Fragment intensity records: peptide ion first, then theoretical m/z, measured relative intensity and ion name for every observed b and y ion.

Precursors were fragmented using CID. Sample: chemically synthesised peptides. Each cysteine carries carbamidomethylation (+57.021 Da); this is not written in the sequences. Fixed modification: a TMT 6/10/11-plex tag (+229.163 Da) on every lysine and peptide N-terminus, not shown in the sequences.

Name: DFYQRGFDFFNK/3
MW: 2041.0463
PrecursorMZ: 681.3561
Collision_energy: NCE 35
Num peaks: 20
345.197 4 b1
376.276 7 y1
470.248 5 b5^2+
490.319 7 y2
492.266 3 b2
498.759 1 b6^2+
572.293 2 b7^2+
629.806 100 b8^2+
637.387 9 y3
655.329 4 b3
703.341 3 b9^2+
775.901 1 y10^2+
776.875 3 b10^2+
783.387 6 b4
784.456 42 y4
849.435 13 y11^2+
899.482 3 y5
1103.572 3 y7
1258.605 2 b8
1259.673 1 y8

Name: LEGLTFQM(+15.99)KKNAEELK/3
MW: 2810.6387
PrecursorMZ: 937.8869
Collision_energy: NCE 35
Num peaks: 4
376.276 100 y1
897.542 50 y9^2+
1170.682 50 y14^2+
1218.692 50 b15^2+

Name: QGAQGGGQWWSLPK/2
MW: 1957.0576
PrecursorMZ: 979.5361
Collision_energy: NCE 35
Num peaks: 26
358.229 6 b1
376.276 11 y1
415.250 5 b2
473.328 100 y2
486.287 8 b3
586.413 12 y3
587.335 2 y7^2+
614.346 14 b4
671.367 5 b5
673.445 19 y4
728.389 6 b6
785.410 6 b7
859.524 17 y5
913.469 26 b8
1045.603 10 y6
1099.548 22 b9
1173.662 2 y7
1230.683 3 y8
1285.628 21 b10
1287.705 4 y9
1344.726 12 y10
1372.660 23 b11
1472.785 3 y11
1485.744 37 b12
1543.822 2 y12
1600.843 7 y13